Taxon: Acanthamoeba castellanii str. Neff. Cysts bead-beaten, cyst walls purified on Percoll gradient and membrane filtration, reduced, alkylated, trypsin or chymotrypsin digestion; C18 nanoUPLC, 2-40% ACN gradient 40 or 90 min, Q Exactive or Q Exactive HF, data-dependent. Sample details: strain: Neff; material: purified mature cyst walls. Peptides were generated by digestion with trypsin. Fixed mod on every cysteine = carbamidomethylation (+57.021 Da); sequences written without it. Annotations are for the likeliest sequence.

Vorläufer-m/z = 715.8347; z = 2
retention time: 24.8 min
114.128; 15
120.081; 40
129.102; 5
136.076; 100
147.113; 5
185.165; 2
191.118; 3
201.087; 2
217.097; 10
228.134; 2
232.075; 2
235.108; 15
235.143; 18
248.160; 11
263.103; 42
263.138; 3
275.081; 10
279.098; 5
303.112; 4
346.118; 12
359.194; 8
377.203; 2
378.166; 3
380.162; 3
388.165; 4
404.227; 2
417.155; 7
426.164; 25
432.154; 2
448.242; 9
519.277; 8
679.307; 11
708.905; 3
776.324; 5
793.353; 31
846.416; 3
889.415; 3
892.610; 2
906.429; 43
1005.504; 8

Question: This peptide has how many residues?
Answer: 12 residues in total.

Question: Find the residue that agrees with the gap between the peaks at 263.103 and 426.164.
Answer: gap=163.061; residue=tyrosine (Y); residue mass=163.063

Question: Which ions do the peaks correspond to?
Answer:
- 147.113: y(1) +K
- 248.160: y(2) +T
- 377.203: y(3) +E
- 448.242: y(4) +A
- 519.277: y(5) +A
- 679.307: y(6) +C
- 793.353: y(7) +N
- 906.429: y(8) +I
- 1005.504: y(9) +V
- 263.103: b(2) +FD
- 426.164: b(3) +Y
- 129.102: y(1)-H2O
- 359.194: y(3)-H2O
- 776.324: y(7)-NH3
- 889.415: y(8)-NH3
- 235.108: a(2)
- 201.087: AE internal
- 228.134: IN internal
- 232.075: CA internal
- 235.143: YV-CO internal
- 263.138: YV internal
- 275.081: NC internal
- 279.098: DY internal
- 303.112: CAA internal
- 346.118: NCA internal
- 378.166: DYV internal
- 388.165: INC internal
- 417.155: NCAA internal
- 432.154: CAAE internal
- 120.081: immonium F
- 136.076: immonium Y

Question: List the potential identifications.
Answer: FDYVINCAAETK
Estimated confidence: very strong

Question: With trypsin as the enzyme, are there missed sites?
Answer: It has none.

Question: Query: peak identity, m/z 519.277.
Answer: m/z 519.277 is identified as y(5), representing the last 5 residues (AAETK), charge 1+.

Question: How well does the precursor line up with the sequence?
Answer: Theoretical m/z = 715.8347, thus error = +0.1 ppm.